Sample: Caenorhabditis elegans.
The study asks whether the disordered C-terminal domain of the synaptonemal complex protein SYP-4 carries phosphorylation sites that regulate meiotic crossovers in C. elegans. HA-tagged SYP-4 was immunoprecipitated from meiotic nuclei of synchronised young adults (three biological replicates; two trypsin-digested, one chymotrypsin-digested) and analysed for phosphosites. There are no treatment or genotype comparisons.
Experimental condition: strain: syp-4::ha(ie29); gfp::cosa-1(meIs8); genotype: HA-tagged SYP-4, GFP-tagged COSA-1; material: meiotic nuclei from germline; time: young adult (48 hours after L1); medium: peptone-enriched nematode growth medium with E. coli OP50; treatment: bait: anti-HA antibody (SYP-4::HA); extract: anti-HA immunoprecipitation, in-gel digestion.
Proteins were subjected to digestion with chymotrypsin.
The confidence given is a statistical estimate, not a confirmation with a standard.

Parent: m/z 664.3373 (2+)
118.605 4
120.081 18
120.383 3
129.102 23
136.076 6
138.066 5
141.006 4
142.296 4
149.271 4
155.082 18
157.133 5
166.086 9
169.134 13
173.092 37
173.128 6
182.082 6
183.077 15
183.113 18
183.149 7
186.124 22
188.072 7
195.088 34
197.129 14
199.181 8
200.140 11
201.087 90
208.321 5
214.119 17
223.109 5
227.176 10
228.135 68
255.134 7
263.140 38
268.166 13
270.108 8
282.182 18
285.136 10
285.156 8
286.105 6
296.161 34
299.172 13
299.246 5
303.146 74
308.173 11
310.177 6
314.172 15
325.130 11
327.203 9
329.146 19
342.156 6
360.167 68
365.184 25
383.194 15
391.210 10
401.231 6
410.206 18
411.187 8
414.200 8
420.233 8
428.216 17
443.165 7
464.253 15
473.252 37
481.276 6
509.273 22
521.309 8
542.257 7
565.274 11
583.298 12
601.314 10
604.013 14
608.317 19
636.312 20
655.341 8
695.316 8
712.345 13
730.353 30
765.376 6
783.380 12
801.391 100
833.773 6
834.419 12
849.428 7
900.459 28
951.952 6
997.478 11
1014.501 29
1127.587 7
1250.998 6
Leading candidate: EALNVAEQIGHF
Chance of being right: 99%
Alternatives: none
PTMs: none | Formula: C59H90N16O19 | Error: +2.4 ppm | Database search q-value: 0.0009 | Observed mass: 1326.660 Da
Assignments: 120.081 -> immonium F; 166.086 -> y1; 173.092 -> a2; 183.077 -> b2-H2O; 186.124 -> int NV-CO; 195.088 -> int GH; 200.140 -> int LN-CO; 201.087 -> b2; 214.119 -> int NV; 228.135 -> int LN; 285.136 -> y2-H2O; 285.156 -> int NVA; 296.161 -> b3-H2O; 299.172 -> int ALN; 303.146 -> y2; 308.173 -> int IGH; 314.172 -> b3; 327.203 -> int LNV; 329.146 -> int AEQ; 342.156 -> y3-H2O; 360.167 -> y3; 410.206 -> b4-H2O; 411.187 -> b4-NH3; 414.200 -> int NVAE; 428.216 -> b4; 473.252 -> y4; 509.273 -> b5-H2O; 601.314 -> y5; 712.345 -> y6-H2O; 730.353 -> y6; 783.380 -> y7-H2O; 801.391 -> y7; 900.459 -> y8; 997.478 -> y9-NH3; 1014.501 -> y9; 1127.587 -> y10